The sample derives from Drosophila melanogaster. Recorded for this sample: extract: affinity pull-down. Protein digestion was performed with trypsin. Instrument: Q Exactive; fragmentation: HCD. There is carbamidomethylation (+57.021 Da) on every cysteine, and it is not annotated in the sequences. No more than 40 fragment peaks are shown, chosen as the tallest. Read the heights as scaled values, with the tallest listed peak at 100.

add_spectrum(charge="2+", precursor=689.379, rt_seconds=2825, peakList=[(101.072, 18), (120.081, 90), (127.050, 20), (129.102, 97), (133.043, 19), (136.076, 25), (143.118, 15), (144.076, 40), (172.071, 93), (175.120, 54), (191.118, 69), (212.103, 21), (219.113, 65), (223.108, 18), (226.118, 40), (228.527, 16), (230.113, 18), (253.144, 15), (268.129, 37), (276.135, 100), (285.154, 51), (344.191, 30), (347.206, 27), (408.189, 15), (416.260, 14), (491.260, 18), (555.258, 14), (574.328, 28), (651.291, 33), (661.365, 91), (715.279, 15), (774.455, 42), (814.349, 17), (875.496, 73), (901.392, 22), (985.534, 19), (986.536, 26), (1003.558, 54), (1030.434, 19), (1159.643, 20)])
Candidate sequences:
#1 AFGVQTISGTGALR | 99%
Elemental formula: C60H100N18O19; Theoretical neutral mass: 1376.7412 Da; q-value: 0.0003; Measured neutral mass: 1376.743 Da; Residues the ladder does not order: A1-F2, G9-T10, G11-L13
What each peak is: 101.072 -> imm. Q, 120.081 -> imm. F, 175.120 -> y1, 191.118 -> a2, 212.103 -> int(QT-H2O), 219.113 -> b2, 230.113 -> int(QT), 276.135 -> b3, 285.154 -> int(GVQ), 416.260 -> y4, 574.328 -> y6, 661.365 -> y7, 774.455 -> y8, 875.496 -> y9, 985.534 -> y10-H2O, 986.536 -> y10-NH3, 1003.558 -> y10, 1159.643 -> y12